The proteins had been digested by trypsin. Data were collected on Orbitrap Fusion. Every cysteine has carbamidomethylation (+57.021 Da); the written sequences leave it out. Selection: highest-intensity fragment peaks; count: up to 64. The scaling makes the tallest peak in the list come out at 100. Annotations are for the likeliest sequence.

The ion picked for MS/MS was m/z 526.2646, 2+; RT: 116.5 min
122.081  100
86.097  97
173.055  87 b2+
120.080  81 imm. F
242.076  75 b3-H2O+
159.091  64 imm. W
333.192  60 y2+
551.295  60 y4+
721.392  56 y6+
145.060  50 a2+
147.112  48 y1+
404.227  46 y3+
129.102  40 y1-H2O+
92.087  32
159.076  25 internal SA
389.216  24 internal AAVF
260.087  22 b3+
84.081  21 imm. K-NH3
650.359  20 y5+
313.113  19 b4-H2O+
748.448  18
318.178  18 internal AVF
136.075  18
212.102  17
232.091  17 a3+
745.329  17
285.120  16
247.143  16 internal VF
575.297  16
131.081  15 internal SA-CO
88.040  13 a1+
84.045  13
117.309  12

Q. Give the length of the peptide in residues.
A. 10 residues long.

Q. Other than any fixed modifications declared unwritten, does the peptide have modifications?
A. The answer is no.

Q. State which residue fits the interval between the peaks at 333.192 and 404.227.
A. They sit 71.035 apart, and that matches alanine (A) (residue mass 71.037).

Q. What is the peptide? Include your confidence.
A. DGSAAVFAWK 0.99